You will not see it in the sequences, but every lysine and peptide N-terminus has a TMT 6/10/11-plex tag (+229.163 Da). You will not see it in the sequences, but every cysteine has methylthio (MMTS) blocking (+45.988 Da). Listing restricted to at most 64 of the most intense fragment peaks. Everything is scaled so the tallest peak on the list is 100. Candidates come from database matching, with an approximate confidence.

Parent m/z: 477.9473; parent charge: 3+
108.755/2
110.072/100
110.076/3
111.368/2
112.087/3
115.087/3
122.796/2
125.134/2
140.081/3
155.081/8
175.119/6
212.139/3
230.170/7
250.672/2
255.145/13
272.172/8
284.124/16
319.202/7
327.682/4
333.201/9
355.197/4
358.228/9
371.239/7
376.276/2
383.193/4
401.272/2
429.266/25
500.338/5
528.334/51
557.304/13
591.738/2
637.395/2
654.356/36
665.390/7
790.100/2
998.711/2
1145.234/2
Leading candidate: QAVHIPGEVPR
Estimated confidence: almost certain
Mods: only the fixed ones; Formula: C61[13C]4H107N18[15N]O17; Source protein: sn-1-specific diacylglycerol lipase ABHD11 (ABHD11, G1T134); Position in protein: 256-266; Taxon: Oryctolagus cuniculus; Measured neutral mass: 1430.820 Da; Cleavage: one end was not made by the enzyme
Annotated peaks: y1+ = 175.119 | y2+ = 272.172 | y3+ = 371.239 | y5+ = 557.304 | y6+ = 654.356 | y6++ = 327.682 | b1+ = 358.228 | b2+ = 429.266 | b3+ = 528.334 | b4+ = 665.390 | b4++ = 333.201 | y2-NH3+ = 255.145 | a2+ = 401.272 | a3+ = 500.338 | a4+ = 637.395 | internal PG = 155.081 | internal PGE = 284.124 | internal PGEV = 383.193 | imm(H) = 110.072 | imm(R-NH3) = 112.087 | tag ion = 230.170

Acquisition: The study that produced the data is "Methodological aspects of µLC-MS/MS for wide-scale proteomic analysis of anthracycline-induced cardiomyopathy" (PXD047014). Origin (species): Oryctolagus cuniculus. Recorded for this sample: strain: New Zealand White; material: left ventricular myocardium; tmt channels: daunorubicin-treated and saline control, 3 animals each. Enzyme used for proteolysis: trypsin. Instrument used: Q Exactive. Fragmentation used: HCD.